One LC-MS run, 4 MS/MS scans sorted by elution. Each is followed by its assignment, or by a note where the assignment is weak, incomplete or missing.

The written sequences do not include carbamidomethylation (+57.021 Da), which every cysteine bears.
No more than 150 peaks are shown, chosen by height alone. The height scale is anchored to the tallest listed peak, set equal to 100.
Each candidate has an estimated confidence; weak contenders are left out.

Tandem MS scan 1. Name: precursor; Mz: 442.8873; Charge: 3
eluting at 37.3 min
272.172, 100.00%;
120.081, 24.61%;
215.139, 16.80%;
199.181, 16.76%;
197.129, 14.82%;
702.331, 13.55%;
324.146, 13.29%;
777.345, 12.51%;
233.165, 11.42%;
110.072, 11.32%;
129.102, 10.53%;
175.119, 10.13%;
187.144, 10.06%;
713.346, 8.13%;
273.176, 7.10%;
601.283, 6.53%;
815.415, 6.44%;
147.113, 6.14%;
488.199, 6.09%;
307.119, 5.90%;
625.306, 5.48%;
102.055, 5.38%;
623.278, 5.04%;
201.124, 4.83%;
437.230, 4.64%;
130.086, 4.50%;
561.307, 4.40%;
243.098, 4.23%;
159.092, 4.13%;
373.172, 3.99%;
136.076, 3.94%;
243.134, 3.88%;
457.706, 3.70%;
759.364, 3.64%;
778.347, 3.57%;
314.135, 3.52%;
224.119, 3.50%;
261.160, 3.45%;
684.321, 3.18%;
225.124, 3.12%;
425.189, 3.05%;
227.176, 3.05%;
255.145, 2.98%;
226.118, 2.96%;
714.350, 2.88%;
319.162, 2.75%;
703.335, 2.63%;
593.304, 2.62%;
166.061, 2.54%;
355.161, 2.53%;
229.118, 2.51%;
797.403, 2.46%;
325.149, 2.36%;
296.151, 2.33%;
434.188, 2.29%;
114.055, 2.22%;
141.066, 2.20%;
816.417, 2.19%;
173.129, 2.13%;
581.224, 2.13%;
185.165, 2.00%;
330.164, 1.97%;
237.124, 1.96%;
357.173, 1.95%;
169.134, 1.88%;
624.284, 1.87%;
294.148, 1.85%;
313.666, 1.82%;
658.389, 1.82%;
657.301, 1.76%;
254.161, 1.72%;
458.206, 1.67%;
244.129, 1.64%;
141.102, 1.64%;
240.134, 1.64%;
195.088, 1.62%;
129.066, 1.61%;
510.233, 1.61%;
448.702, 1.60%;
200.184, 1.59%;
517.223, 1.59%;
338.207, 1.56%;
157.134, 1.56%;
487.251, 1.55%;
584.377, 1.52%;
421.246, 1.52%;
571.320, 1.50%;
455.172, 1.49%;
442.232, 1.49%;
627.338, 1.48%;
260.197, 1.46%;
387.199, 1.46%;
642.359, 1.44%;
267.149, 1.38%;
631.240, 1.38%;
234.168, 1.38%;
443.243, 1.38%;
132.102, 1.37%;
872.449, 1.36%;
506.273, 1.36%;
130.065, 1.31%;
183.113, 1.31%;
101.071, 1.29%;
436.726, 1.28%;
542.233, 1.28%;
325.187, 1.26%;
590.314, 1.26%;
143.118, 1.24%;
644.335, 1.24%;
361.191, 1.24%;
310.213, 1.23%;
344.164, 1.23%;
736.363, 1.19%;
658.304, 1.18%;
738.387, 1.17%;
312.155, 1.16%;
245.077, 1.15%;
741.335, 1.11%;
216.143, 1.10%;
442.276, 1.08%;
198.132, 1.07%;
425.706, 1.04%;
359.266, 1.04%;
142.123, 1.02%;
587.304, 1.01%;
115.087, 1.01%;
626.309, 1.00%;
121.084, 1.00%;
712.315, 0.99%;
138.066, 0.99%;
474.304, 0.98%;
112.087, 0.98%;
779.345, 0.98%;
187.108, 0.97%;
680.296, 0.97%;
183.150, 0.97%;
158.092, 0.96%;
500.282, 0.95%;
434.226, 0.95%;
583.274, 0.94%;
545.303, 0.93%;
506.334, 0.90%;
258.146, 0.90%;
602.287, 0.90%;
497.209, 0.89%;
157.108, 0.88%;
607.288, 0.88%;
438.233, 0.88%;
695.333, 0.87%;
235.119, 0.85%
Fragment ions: [(147.11, "y1 +K"), (319.16, "y3 +GD"), (434.19, "y4 +N[+0.9840]"), (581.22, "y5 +M[+15.9949]"), (680.30, "y6 +V"), (777.35, "y7 +P"), (457.71, "y8 2+ +H"), (607.29, "y10 2+ +LW"), (227.18, "b2 +LL"), (129.10, "y1-H2O"), (130.09, "y1-NH3"), (244.13, "y2-H2O"), (517.22, "y5-CH4SO"), (713.35, "y7-CH4SO"), (425.71, "y8-CH4SO 2+"), (448.70, "y8-H2O 2+"), (542.23, "y9-NH3 2+"), (199.18, "a2"), (110.07, "imm. H"), (159.09, "imm. W"), (200.18, "a2 isotope"), (458.21, "y8 2+ isotope"), (714.35, "y7-CH4SO isotope"), (778.35, "y7 isotope"), (779.35, "y7 2nd isotope")]
First choice: LLWHPVM[+15.9949]N[+0.9840]GDK
Confidence in the match: 0.75
Alternatives: none close

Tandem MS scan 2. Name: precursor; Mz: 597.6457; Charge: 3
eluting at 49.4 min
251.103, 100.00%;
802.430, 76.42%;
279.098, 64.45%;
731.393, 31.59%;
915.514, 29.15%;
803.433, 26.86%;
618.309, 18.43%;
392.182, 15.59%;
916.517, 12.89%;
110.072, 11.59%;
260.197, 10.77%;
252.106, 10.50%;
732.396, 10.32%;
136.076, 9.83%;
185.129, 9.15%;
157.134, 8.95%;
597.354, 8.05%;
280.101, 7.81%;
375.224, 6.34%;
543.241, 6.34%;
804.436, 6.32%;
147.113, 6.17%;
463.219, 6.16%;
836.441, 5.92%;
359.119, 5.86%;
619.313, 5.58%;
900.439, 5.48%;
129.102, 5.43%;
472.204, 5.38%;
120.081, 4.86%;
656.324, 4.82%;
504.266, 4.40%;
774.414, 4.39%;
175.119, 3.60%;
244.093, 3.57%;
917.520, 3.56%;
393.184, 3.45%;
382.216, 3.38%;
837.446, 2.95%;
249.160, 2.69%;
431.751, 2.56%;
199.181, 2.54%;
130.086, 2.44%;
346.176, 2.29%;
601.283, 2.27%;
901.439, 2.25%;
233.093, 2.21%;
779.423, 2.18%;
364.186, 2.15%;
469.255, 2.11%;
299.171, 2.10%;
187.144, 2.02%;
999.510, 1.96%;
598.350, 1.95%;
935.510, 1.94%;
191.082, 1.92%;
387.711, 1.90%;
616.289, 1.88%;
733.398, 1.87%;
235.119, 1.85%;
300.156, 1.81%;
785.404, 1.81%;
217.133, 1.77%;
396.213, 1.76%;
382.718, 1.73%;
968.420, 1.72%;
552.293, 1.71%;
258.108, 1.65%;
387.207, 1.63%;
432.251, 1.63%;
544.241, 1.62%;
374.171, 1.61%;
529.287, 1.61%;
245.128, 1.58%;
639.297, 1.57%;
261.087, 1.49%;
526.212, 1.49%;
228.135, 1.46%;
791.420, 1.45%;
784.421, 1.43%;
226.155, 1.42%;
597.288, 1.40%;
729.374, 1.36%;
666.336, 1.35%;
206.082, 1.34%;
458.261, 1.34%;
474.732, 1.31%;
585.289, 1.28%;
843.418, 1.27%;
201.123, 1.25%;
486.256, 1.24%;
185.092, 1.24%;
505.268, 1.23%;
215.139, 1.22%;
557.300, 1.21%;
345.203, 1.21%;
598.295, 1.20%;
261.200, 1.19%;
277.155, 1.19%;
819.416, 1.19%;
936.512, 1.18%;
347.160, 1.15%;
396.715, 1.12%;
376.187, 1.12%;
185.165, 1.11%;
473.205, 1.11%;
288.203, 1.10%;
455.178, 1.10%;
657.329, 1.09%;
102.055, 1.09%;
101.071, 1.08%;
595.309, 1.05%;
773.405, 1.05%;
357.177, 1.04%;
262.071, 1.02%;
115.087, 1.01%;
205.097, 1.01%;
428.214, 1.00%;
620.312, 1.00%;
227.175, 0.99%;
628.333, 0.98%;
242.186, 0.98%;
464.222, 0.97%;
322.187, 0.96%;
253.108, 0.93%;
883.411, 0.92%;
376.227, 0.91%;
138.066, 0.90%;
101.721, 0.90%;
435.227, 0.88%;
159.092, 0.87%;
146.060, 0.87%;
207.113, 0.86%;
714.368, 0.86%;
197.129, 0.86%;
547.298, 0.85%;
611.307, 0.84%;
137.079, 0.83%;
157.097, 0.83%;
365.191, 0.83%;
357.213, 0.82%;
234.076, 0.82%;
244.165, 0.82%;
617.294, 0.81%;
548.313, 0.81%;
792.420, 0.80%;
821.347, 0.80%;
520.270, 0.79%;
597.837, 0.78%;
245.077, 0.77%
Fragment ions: [(175.12, "y1 +R"), (322.19, "y2 +F"), (469.26, "y3 +F"), (616.29, "y4 +M[+15.9949]"), (729.37, "y5 +L"), (843.42, "y6 +N"), (900.44, "y7 +G"), (999.51, "y8 +V"), (235.12, "b2 +HP"), (547.30, "b5 +KPS"), (791.42, "b7 +PF"), (396.21, "b7 2+"), (552.29, "y4-CH4SO"), (779.42, "y6-CH4SO"), (836.44, "y7-CH4SO"), (883.41, "y7-NH3"), (935.51, "y8-CH4SO"), (345.20, "b3-H2O"), (529.29, "b5-H2O"), (773.41, "b7-H2O"), (387.21, "b7-H2O 2+"), (110.07, "imm. H"), (120.08, "imm. F"), (387.71, "b7-H2O 2+ isotope"), (396.72, "b7 2+ isotope"), (617.29, "y4 isotope"), (774.41, "b7-H2O isotope"), (792.42, "b7 isotope"), (837.45, "y7-CH4SO isotope"), (901.44, "y7 isotope"), (936.51, "y8-CH4SO isotope")]
First choice: HPKPSPFVGNLM[+15.9949]FFR isolated at M+1
Confidence in the match: 0.90
Alternatives: none close
Chemical formula: C85H124N22O19S
Calculated monoisotopic mass: 1788.9134 Da
Backbone bonds with an ion: 10 of 14
Species: Mus musculus
Residues whose order the peaks leave open: H1-P2, K3-S5, P6-F7

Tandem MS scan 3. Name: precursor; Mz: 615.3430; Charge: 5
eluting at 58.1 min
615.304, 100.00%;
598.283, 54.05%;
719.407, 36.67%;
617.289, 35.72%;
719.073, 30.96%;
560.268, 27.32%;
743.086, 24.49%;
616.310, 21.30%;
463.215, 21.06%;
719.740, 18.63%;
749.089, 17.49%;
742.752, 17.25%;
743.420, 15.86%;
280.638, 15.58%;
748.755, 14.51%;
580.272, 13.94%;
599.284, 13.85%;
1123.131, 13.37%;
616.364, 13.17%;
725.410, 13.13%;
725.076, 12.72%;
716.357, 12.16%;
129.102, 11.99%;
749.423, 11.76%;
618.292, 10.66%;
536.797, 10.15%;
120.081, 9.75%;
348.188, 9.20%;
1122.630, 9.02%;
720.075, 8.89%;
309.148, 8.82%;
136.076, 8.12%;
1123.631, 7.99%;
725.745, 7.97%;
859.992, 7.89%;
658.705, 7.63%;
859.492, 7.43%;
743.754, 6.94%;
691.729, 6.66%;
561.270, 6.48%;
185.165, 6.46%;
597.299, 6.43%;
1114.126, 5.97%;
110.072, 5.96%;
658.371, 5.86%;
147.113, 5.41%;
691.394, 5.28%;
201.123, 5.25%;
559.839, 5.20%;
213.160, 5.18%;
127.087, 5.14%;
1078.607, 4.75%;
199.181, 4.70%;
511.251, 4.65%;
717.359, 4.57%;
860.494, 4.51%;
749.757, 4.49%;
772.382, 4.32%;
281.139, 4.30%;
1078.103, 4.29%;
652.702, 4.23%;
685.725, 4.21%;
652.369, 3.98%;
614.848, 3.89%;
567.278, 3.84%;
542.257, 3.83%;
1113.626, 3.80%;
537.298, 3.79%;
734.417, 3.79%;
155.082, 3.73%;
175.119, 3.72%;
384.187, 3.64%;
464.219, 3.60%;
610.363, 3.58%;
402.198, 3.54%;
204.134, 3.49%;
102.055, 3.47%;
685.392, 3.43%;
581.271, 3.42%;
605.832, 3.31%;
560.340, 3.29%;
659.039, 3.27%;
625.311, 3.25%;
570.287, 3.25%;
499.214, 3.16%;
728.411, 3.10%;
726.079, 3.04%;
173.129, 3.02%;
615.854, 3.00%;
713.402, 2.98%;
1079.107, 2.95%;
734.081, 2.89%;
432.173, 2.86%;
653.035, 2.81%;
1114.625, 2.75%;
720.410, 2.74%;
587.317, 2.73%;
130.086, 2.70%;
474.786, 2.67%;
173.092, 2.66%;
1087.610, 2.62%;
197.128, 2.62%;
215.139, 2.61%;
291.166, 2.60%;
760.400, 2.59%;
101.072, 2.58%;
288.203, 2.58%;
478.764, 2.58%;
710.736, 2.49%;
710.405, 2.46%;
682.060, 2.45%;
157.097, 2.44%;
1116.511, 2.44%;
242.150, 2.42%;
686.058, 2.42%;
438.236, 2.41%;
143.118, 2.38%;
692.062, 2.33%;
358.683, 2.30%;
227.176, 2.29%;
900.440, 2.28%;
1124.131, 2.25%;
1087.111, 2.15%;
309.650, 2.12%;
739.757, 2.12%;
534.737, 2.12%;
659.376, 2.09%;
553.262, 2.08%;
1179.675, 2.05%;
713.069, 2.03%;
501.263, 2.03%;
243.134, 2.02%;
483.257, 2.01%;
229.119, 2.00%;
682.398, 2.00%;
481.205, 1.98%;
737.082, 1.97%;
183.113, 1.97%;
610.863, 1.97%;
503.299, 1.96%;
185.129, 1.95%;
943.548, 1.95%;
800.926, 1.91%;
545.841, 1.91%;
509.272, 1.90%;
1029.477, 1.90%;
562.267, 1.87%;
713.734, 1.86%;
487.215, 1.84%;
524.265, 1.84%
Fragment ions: [(147.11, "y1 +K"), (204.13, "y2 +G"), (291.17, "y3 +S"), (348.19, "y4 +G"), (463.22, "y5 +N[+0.9840]"), (560.27, "y6 +P"), (280.64, "y6 2+"), (617.29, "y7 +G"), (309.15, "y7 2+"), (716.36, "y8 +V"), (358.68, "y8 2+"), (501.26, "y11 2+ +TAL"), (474.79, "b8 2+"), (503.30, "b9 2+ +G"), (559.84, "b10 2+ +L"), (610.36, "b11 2+ +T"), (859.49, "b15 2+"), (658.37, "b18 3+ +PGT"), (691.39, "b19 3+ +V"), (1087.11, "b20 2+ +T"), (725.08, "b20 3+"), (1122.63, "b21 2+ +A"), (748.76, "b21 3+"), (129.10, "y1-H2O"), (130.09, "y1-NH3"), (542.26, "y6-H2O"), (1078.10, "b20-H2O 2+"), (1113.63, "b21-H2O 2+"), (1114.13, "b21-NH3 2+"), (127.09, "internal PG-CO"), (155.08, "internal PG"), (157.10, "internal VG"), (173.09, "internal TA"), (173.13, "internal TV-CO"), (183.11, "internal TV-H2O"), (185.13, "internal AL"), (185.17, "internal VL-CO"), (197.13, "internal PV"), (201.12, "internal TV"), (213.16, "internal VL"), (215.14, "internal LT"), (242.15, "internal LQ"), (101.07, "imm. Q"), (102.06, "imm. E"), (110.07, "imm. H"), (120.08, "imm. F"), (281.14, "y6 2+ isotope"), (309.65, "y7 2+ isotope"), (464.22, "y5 isotope"), (560.34, "b10 2+ isotope"), (561.27, "y6 isotope"), (610.86, "b11 2+ isotope"), (618.29, "y7 isotope"), (658.71, "b18 3+ isotope"), (659.04, "b18 3+ 2nd isotope"), (659.38, "b18 3+ 3rd isotope"), (691.73, "b19 3+ isotope"), (692.06, "b19 3+ 2nd isotope"), (717.36, "y8 isotope"), (725.41, "b20 3+ isotope"), (725.75, "b20 3+ 2nd isotope"), (726.08, "b20 3+ 3rd isotope"), (749.09, "b21 3+ isotope"), (749.42, "b21 3+ 2nd isotope"), (749.76, "b21 3+ 3rd isotope"), (859.99, "b15 2+ isotope"), (860.49, "b15 2+ 2nd isotope"), (1078.61, "b20-H2O 2+ isotope"), (1079.11, "b20-H2O 2+ 2nd isotope"), (1087.61, "b20 2+ isotope"), (1114.63, "b21-NH3 2+ isotope"), (1123.13, "b21 2+ isotope"), (1123.63, "b21 2+ 2nd isotope"), (1124.13, "b21 2+ 3rd isotope")]
First choice: RPEKPVLQGLTFTLHPGTVTALVGPN[+0.9840]GSGK
Confidence in the match: 0.98
Alternatives: none close
Chemical formula: C138H226N38O41
Calculated monoisotopic mass: 3071.6768 Da
Backbone bonds with an ion: 17 of 29
Species: Mus musculus
Residues whose order the peaks leave open: R1-Q8, F12-H15, P16-T18

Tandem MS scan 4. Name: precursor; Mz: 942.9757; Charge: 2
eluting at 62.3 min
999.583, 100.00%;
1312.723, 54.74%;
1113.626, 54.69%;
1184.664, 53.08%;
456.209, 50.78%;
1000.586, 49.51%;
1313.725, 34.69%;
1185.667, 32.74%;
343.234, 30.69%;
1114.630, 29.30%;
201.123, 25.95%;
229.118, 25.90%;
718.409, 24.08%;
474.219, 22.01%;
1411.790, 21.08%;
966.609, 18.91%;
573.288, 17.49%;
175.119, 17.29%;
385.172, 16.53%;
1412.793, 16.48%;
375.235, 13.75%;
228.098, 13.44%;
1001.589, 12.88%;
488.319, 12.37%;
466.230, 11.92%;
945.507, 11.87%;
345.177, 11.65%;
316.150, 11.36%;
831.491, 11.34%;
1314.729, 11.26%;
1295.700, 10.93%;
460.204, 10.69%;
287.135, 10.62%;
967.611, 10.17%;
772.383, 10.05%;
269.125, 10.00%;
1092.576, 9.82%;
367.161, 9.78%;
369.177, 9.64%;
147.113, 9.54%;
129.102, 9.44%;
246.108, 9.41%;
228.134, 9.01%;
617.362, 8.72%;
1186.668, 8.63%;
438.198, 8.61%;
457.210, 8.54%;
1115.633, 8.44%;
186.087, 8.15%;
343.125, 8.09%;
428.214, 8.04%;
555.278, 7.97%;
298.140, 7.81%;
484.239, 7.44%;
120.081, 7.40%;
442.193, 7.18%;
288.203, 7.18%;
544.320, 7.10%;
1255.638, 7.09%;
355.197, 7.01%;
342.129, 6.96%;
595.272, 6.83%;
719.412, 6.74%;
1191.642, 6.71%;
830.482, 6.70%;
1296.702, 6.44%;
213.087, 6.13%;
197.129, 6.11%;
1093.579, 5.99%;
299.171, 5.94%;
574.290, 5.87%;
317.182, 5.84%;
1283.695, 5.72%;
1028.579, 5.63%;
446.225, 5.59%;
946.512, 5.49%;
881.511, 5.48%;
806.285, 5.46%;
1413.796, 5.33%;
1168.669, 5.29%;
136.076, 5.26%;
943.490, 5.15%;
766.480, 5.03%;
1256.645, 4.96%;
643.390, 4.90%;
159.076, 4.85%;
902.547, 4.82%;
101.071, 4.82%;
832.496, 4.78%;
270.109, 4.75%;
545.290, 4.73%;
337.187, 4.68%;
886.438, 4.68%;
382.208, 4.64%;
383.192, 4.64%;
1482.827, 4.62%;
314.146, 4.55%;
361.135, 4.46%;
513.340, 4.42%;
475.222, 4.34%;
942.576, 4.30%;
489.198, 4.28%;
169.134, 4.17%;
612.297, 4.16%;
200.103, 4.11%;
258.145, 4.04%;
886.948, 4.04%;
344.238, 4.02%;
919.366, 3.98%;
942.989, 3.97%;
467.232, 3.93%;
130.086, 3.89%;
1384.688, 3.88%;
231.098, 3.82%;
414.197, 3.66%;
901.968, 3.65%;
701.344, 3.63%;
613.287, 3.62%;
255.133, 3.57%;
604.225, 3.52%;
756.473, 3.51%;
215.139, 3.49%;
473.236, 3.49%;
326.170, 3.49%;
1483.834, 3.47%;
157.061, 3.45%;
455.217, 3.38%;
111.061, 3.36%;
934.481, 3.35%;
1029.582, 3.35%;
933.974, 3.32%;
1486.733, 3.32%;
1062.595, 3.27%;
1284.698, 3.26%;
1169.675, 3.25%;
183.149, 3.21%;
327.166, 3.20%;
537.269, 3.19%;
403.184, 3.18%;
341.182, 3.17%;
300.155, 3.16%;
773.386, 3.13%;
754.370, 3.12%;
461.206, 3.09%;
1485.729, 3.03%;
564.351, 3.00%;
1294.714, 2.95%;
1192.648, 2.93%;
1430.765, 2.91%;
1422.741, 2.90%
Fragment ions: [(147.11, "y1 +K"), (343.23, "y3 +PV"), (513.34, "y5 +GL"), (830.48, "y8 +GLM[+15.9949]"), (945.51, "y9 +N[+0.9840]"), (1092.58, "y10 +F"), (1255.64, "y11 +Y"), (1384.69, "y12 +E"), (1485.73, "y13 +T"), (186.09, "b2 +QG"), (287.14, "b3 +T"), (129.10, "y1-H2O"), (130.09, "y1-NH3"), (766.48, "y8-CH4SO"), (881.51, "y9-CH4SO"), (1028.58, "y10-CH4SO"), (1191.64, "y11-CH4SO"), (269.13, "b3-H2O"), (270.11, "b3-NH3"), (382.21, "b4-H2O"), (383.19, "b4-NH3"), (484.24, "b5-NH3"), (612.30, "b6-H2O"), (613.29, "b6-NH3"), (101.07, "a1"), (933.97, "prec-H2O 2+"), (120.08, "imm. F"), (136.08, "imm. Y"), (344.24, "y3 isotope"), (934.48, "prec-H2O 2+ isotope"), (946.51, "y9 isotope"), (1029.58, "y10-CH4SO isotope"), (1093.58, "y10 isotope"), (1192.65, "y11-CH4SO isotope"), (1256.65, "y11 isotope"), (1486.73, "y13 isotope")]
First choice: QGTLTEYFN[+0.9840]GLM[+15.9949]GLPVK
Confidence in the match: 0.90
Alternatives: none close
Chemical formula: C85H133N19O27S
Calculated monoisotopic mass: 1883.9339 Da
Backbone bonds with an ion: 11 of 16
Species: Mus musculus
Residues whose order the peaks leave open: Q1-G2, G10-M12, G13-L14, P15-V16

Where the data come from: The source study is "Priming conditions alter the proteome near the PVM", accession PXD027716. The sample derives from Mus musculus. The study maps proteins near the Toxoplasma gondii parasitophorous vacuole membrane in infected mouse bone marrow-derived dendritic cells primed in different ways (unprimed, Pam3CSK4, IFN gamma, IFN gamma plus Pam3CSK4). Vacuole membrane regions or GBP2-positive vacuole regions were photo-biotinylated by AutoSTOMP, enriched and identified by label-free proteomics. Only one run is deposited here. Experimental condition: strain: T. gondii ME49 expressing GFP and luciferase; material: bone marrow-derived dendritic cells; treatment: Toxoplasma gondii infection; time: 2 h post-infection. Proteolysis: trypsin. Instrument: Q Exactive HF (fragmentation by HCD).